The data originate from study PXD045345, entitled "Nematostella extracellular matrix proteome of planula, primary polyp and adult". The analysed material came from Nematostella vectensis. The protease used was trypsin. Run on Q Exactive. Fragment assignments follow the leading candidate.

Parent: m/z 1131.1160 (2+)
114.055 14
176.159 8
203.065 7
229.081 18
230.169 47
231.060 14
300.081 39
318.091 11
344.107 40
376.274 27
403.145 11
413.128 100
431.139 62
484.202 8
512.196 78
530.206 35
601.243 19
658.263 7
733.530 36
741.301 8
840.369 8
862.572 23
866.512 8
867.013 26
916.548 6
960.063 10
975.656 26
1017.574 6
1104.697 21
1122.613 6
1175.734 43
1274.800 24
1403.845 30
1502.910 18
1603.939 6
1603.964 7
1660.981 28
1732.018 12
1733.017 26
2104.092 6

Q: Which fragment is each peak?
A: b1 114.055 | DS internal 203.065 | b2 229.081 | tag ion 230.169 | DD internal 231.060 | DDS-H2O internal 300.081 | DDS internal 318.091 | b3 344.107 | y1 376.274 | a4 403.145 | b4-H2O 413.128 | b4 431.139 | b5-H2O 512.196 | b5 530.206 | b6 601.243 | b7 658.263 | y2 733.530 | b8-H2O 741.301 | b9-H2O 840.369 | y3 862.572 | y12²⁺ 866.512 | y4 975.656 | y5 1104.697 | y6 1175.734 | y7 1274.800 | y8 1403.845 | y9 1502.910 | y10 1603.964 | y11 1660.981 | y12 1732.018

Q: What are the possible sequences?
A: [Acetyl]-ADDSVAGTVEVAEIEK[TMT6plex]K[TMT6plex] [99%]

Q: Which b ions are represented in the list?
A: b1, b2, b3, b4, b5, b6 and b7.

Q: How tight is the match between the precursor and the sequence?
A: The theoretical m/z is 1131.1175, which gives an error of -1.3 ppm.

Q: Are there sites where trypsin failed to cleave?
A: The sequence shows 1: after K16.